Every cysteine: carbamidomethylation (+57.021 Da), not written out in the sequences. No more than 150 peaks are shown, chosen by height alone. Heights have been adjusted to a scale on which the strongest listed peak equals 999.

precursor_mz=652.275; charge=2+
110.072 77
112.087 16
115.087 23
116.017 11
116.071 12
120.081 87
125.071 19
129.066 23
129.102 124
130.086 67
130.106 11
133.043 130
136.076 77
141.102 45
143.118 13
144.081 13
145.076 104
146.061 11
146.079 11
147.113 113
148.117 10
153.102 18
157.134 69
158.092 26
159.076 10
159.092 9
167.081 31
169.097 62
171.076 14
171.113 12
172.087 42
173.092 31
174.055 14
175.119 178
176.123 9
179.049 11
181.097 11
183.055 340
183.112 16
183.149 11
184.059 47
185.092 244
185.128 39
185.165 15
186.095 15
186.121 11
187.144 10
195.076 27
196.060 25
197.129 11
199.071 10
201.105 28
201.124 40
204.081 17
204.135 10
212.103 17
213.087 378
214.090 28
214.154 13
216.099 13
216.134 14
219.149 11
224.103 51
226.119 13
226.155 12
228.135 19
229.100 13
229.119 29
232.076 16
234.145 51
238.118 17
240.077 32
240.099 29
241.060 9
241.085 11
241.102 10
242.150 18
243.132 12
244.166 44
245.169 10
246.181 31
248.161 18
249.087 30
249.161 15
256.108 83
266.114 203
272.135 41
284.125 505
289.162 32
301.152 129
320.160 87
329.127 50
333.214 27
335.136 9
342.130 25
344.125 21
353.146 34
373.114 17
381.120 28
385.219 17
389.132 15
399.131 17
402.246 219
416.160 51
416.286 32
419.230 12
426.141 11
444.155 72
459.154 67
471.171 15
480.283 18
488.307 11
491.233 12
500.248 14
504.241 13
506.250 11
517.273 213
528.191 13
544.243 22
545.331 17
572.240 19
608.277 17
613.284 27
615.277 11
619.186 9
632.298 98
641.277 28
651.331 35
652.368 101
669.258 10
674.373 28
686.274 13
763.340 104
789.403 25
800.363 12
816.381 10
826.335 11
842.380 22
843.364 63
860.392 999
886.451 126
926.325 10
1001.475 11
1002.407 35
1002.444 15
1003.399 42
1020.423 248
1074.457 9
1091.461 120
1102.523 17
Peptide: DPACPMDDINR - 99%
Modified residues: only the fixed ones
Elemental formula: C51H82N16O20S2
Cleavages seen: 9 of 10
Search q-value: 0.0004
Stretches of unproven order: D1-P2
Peak assignments: 175.119 y(1), 289.162 y(2), 402.246 y(3), 517.273 y(4), 632.298 y(5), 763.340 y(6), 860.392 y(7), 1020.423 y(8), 1091.461 y(9), 213.087 b(2), 284.125 b(3), 444.155 b(4), 158.092 y(1)-NH3, 272.135 y(2)-NH3, 385.219 y(3)-NH3, 500.248 y(4)-NH3, 615.277 y(5)-NH3, 842.380 y(7)-H2O, 843.364 y(7)-NH3, 1002.407 y(8)-H2O, 1003.399 y(8)-NH3, 195.076 b(2)-H2O, 266.114 b(3)-H2O, 426.141 b(4)-H2O, 185.092 a(2), 416.160 a(4), 141.102 int. PA-CO, 169.097 int. PA, 201.105 int. PM-CO, 201.124 int. DI-CO, 204.081 int. AC-CO, 228.135 int. IN, 229.100 int. PM, 229.119 int. DI, 232.076 int. AC, 329.127 int. PAC, 344.125 int. PMD, 389.132 int. CPM, 459.154 int. PMDD, 572.240 int. PMDDI, 112.087 R-NH3 immonium, 133.043 C(cam) immonium, 176.123 y(1) isotope, 186.095 a(2) isotope, 214.090 b(2) isotope

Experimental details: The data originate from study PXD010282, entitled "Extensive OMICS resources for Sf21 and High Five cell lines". The study covers Spodoptera frugiperda and Trichoplusia ni. Conditions of this sample: strain: Sf21; material: cells; extract: tryptic peptides, high pH reversed-phase prefractionated; method: MaxQuant Andromeda peak list, HCD FTMS. The proteins underwent trypsin digestion. Fragment peaks have been charge-reduced to 1+ wherever their charge could be determined.